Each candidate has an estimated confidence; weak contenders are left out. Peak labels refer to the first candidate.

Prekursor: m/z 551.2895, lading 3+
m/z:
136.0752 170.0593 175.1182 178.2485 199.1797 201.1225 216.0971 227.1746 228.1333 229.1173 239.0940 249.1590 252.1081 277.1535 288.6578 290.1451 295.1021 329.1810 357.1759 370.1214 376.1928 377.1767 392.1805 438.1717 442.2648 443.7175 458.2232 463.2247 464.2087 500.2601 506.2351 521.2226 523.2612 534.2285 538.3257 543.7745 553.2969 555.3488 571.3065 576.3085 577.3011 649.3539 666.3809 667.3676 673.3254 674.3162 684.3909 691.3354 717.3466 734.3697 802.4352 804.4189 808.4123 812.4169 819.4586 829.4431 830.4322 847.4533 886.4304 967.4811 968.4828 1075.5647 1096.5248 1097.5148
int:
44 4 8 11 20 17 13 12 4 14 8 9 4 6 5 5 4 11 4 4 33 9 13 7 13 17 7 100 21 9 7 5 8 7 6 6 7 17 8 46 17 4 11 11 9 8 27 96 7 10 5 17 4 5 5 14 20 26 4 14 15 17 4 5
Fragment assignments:
mz,ion
136.0752,immonium Y
175.1182,y1
199.1797,a2
201.1225,internal-LS
216.0971,internal-TN
227.1746,b2
228.1333,internal-NL
229.1173,internal-LD
249.1590,internal-YL-CO
277.1535,internal-YL
288.6578,y5²⁺
329.1810,internal-LTN
357.1759,internal-NLE
376.1928,y3
392.1805,internal-YLD
442.2648,b4
458.2232,internal-TNLE
463.2247,y4
521.2226,internal-EYLD
538.3257,b5-NH3
555.3488,b5
576.3085,y5
666.3809,b6-H2O
667.3676,b6-NH3
673.3254,y6-H2O
684.3909,b6
691.3354,y6
804.4189,y7
819.4586,a7
829.4431,b7-H2O
830.4322,b7-NH3
847.4533,b7
967.4811,y8
968.4828,y8+i
1075.5647,b9
1096.5248,y9
Peptide: LLTNLEYLDLSSNR as its M+1 isotope
Assignment confidence: fairly high
PTMs: none | Bond coverage: 10 of 13 | Residues whose order the peaks leave open: T3-N4, S12-N13

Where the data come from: Organism(s): Arabidopsis thaliana. Proteins were subjected to digestion with trypsin. Fragment spectra were generated by HCD and measured on Orbitrap Fusion Lumos.